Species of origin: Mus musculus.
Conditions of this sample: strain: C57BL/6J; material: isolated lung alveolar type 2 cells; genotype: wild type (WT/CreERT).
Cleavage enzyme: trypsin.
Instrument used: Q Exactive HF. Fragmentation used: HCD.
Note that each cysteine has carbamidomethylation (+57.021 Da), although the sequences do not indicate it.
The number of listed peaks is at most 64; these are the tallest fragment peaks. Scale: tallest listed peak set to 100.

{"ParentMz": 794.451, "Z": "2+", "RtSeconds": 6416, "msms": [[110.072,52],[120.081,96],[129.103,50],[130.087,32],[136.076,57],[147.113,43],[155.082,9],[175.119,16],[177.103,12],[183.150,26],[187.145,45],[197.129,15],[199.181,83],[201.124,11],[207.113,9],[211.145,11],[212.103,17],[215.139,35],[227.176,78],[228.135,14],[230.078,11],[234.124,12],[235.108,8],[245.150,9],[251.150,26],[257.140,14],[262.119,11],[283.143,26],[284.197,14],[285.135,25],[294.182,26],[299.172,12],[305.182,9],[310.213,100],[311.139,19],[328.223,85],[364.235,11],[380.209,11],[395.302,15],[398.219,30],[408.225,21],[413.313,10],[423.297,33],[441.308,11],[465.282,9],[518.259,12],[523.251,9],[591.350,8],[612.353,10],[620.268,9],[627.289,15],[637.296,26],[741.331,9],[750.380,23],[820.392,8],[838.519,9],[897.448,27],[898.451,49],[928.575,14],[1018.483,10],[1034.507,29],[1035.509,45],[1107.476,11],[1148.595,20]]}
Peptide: LLTIIHFINDNFK 0.99
Mods: none
Formula: C76H118N18O19
Calculated mass: 1586.8821 Da
Explained intensity: 69%
Backbone bonds with an ion: 11 of 12
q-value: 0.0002
Precursor neutral mass: 1586.887 Da
Order taken from the database: none
Matched peaks:
- 310.213: b3-H2O+
- 120.081: imm(F)
- 328.223: b3+
- 199.181: a2+
- 227.176: b2+
- 110.072: imm(H)
- 129.103: y1-H2O+
- 187.145: int LT-CO
- 147.113: y1+
- 215.139: int LT
- 423.297: b4-H2O+
- 130.087: y1-NH3+
- 398.219: int IHF
- 1034.507: y8+
- 897.448: y7+
- 637.296: y5+
- 294.182: y2+
- 251.150: int IH
- 285.135: int HF
- 750.380: y6+
- 408.225: y3+
- 197.129: int LT-H2O
- 257.140: int HF-CO
- 228.135: int IN
- 234.124: int NF-CO
- 262.119: int NF
- 441.308: b4+
- 230.078: int ND
- 364.235: int IIH
- 413.313: a4+
- 523.251: y4+
- 465.282: int TIIH
- 620.268: y5-NH3+
- 838.519: b7+